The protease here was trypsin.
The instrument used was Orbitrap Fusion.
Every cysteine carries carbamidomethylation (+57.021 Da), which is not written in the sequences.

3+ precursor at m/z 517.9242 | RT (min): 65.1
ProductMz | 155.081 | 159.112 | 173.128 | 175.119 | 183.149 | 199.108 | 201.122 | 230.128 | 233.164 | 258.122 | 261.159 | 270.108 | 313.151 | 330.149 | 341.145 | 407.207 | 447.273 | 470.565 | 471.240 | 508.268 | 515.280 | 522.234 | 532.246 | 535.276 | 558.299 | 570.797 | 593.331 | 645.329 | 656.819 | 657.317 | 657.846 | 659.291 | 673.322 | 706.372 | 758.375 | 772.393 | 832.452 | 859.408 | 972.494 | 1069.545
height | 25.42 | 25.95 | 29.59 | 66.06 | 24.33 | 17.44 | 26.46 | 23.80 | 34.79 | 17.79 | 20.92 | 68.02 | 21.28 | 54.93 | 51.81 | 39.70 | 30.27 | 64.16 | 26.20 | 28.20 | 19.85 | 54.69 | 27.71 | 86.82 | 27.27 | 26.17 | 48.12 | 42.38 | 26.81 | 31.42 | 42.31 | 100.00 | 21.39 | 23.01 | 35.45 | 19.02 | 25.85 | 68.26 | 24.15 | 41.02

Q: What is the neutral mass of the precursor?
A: 1550.751 Da; that is (m/z − 1.00728) times 3.

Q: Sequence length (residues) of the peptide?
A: 15 residues.

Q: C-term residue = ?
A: R = arginine.

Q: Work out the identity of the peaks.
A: 175.12 y1+ +R, 407.21 y3+ +MT, 522.23 y4+ +D, 659.29 y5+ +H, 330.15 y5++, 859.41 y7+ +TV, 972.49 y8+ +L, 1069.55 y9+ +P, 535.28 y9++, 570.80 y10++ +A, 656.82 y12++ +GD, 470.57 y13+++ +P, 155.08 internal-PG, 173.13 internal-TV-CO, 201.12 internal-TV, 270.11 internal-PGD, 341.15 internal-APGD, 657.32 y12++ isotope

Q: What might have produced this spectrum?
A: AAPGDAPLTVHDMTR
ID confidence: 0.99